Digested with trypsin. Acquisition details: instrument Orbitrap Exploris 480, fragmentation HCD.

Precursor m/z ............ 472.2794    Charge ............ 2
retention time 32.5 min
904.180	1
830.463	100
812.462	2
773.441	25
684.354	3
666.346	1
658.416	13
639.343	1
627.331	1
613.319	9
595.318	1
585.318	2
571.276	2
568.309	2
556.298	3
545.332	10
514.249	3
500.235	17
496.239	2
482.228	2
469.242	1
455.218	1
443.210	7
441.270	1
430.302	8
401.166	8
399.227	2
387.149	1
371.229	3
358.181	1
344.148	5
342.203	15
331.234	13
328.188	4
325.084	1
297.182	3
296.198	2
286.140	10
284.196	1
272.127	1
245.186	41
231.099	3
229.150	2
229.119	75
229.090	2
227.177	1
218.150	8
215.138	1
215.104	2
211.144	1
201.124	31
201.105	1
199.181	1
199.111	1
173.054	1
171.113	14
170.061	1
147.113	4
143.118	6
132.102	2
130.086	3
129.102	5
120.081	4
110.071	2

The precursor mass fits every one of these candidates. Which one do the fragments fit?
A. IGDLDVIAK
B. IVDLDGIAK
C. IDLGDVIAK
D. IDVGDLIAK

IGDLDVIAK, choice A.

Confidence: confident, 99%
Fragment assignments: 129.102 [y1-H2O], 130.086 [y1-NH3], 143.118 [a2], 147.113 [y1], 171.113 [b2], 201.124 [y2-NH3], 215.104 [int. DV], 218.150 [y2], 229.119 [int. DL], 284.196 [int. VIA], 286.140 [b3], 328.188 [int. LDV], 331.234 [y3], 344.148 [int. DLD], 371.229 [a4], 399.227 [b4], 401.166 [int. GDLD], 430.302 [y4], 441.270 [int. LDVI], 496.239 [b5-H2O], 514.249 [b5], 545.332 [y5], 613.319 [b6], 658.416 [y6], 773.441 [y7], 830.463 [y8]